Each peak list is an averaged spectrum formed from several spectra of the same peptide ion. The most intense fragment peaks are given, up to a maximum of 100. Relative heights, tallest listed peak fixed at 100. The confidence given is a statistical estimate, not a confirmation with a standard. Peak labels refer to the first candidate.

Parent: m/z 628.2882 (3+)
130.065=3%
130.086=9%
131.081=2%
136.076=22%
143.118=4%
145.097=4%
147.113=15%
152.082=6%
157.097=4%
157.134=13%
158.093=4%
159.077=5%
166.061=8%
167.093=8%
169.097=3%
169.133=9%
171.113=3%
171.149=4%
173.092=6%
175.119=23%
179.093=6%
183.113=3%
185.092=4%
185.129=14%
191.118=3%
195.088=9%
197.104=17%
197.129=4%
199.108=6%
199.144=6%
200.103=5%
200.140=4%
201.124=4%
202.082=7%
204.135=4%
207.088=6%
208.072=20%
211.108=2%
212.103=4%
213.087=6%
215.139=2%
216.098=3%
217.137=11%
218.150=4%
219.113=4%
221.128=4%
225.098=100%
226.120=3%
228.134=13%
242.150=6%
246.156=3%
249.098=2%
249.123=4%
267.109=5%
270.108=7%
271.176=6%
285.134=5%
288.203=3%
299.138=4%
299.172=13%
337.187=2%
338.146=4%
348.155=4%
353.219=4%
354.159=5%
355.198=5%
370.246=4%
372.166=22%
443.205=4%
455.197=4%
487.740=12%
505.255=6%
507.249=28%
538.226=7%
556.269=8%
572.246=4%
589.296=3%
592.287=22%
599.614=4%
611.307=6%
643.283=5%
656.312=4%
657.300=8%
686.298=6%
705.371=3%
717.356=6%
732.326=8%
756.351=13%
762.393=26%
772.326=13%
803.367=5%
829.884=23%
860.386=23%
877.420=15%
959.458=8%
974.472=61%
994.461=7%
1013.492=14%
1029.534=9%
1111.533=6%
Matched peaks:
* 143.118 = internal GI-CO
* 158.093 = y1-NH3
* 171.113 = internal GI
* 175.119 = y1
* 183.113 = internal IS-H2O
* 185.092 = internal PD-CO
* 191.118 = internal FA-CO
* 197.104 = a2
* 201.124 = internal IS
* 207.088 = b2-H2O
* 213.087 = internal PD
* 216.098 = internal SGA
* 219.113 = internal FA
* 225.098 = b2
* 246.156 = y2
* 249.098 = internal EH-H2O
* 267.109 = internal EH
* 270.108 = internal PDG
* 285.134 = internal HF
* 338.146 = internal AEH
* 348.155 = internal FAE
* 354.159 = b3-H2O
* 372.166 = b3
* 443.205 = b4
* 455.197 = b8(2+)
* 487.740 = y10(2+)
* 505.255 = y5
* 556.269 = y11(2+)
* 572.246 = b5
* 592.287 = y6
* 643.283 = b6
* 656.312 = y13(2+)
* 705.371 = y7
* 756.351 = y15(2+)
* 762.393 = y8
* 772.326 = b7
* 829.884 = y16(2+)
* 860.386 = y9-NH3
* 877.420 = y9
* 974.472 = y10
* 1111.533 = y11
Candidates:
- SHFAEAEHPDGISGAMAR	confident, 99%
Theoretical neutral mass: 1881.8428 Da
Cleavages seen: 14 of 17
Residues whose order the peaks leave open: S1-H2, G14-M16

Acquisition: Source species: Escherichia coli. Fragmentation mode: HCD.